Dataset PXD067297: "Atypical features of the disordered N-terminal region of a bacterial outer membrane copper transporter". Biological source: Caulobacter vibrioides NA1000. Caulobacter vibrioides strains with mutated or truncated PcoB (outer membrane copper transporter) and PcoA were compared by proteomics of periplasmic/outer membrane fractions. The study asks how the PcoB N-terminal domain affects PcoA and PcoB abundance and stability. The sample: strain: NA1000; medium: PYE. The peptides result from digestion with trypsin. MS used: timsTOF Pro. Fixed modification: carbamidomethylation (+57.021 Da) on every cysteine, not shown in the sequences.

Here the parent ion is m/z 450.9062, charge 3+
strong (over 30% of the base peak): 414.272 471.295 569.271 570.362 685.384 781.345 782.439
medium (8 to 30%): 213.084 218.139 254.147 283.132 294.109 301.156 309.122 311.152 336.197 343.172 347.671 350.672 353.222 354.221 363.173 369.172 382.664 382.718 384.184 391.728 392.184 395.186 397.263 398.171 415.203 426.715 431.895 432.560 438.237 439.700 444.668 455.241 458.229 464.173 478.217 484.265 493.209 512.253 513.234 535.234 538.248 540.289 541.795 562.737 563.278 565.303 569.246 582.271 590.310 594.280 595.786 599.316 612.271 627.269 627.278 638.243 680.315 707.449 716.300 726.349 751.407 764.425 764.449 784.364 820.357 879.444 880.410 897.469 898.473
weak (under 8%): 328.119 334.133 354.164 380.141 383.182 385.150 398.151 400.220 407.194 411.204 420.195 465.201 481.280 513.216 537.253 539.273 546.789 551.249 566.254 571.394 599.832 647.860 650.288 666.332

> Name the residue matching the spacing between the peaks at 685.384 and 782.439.
Taking the difference yields 97.055, in agreement with proline (P), residue mass 97.053.

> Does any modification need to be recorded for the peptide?
Nope.

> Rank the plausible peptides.
1. GPNGKDPDVGPVAK (confident)

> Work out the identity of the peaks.
471.30  y(5)+
570.36  y(6)+
782.44  y(8)+
781.35  b(8)+
569.27  b(6)+
685.38  y(7)+
414.27  y(4)+
897.47  y(9)+
879.44  y(9)-H2O+
382.72  y(8)-H2O++
764.43  y(8)-H2O+
391.73  y(8)++
594.28  b(13)-NH3++
382.66  b(8)-NH3++
565.30  PDVGPV internal
541.80  y(11)++
590.31  y(12)-NH3++
431.90  y(13)+++
309.12  b(4)-NH3+
880.41  b(9)+
551.25  b(6)-H2O+
666.33  b(7)+